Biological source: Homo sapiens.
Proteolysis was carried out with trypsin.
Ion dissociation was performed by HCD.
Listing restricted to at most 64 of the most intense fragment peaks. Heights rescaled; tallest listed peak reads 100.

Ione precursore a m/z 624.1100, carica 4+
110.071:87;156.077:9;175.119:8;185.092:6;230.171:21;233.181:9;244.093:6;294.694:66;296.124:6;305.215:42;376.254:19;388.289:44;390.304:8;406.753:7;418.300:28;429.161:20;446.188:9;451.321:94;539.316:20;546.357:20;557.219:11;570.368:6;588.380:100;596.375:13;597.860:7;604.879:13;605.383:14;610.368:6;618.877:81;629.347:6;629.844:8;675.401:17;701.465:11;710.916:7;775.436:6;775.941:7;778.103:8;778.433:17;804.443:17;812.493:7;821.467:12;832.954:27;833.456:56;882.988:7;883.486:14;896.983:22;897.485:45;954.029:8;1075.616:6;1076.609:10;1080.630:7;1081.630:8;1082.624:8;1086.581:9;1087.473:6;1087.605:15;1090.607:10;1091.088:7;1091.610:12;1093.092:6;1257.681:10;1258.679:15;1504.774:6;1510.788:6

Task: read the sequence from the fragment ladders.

Converting the precursor at m/z 624.1100 (4+) to neutral mass gives 2492.411 Da.

y ions read from the C-terminal end; the starting point is water plus a proton (19.018):
y1 451.321: +432.303 = K(+304.21)
y2 588.380: +137.059 = H
y3 701.465: +113.085 = L/I
y ion 1257.681: +556.216 = an unassigned stretch
The gap from the last y ion to the whole peptide (MH+) is 1235.74, which corresponds to an unassigned stretch

From a start of one proton (1.007), the b ions read from the N-terminal end:
b1 418.300: +417.293 = L/I with the terminal +304.21
b2 546.357: +128.057 = Q
b3 675.401: +129.044 = E
b4 804.443: +129.042 = E

Between the cleavages of b 804.443 and y 1257.681, by the precursor mass: 432.30 = K(+304.21)

Putting the steps together: [TMTpro]-LQEEK[TMTpro]<556.216>LHK[TMTpro]. This is not a full sequence. Any L could be I.

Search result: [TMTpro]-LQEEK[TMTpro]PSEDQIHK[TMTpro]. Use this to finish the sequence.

556.216 Da is PSEDQ, whose residues add up to 556.213.
The peptide's calculated mass is 2492.406 Da.

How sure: 0.99
Peak annotations:
- 110.07: H immonium
- 185.09: int PS
- 244.09: int DQ
- 294.69: y2 2+
- 305.22: intact tag
- 390.30: a1
- 406.75: y4-NH3 2+
- 418.30: b1
- 429.16: int PSED
- 451.32: y1
- 546.36: b2
- 557.22: int PSEDQ
- 570.37: y2-H2O
- 588.38: y2
- 610.37: b5-NH3 2+
- 618.88: b5 2+
- 629.35: y8 2+
- 629.84: y8 2+ 13C
- 675.40: b3
- 701.47: y3
- 710.92: b7 2+
- 775.44: b8 2+
- 775.94: b8 2+ 13C
- 804.44: b4
- 812.49: y4-NH3
- 832.95: b9 2+
- 896.98: b10 2+
- 897.49: b10 2+ 13C
- 1257.68: y8
- 1258.68: y8 13C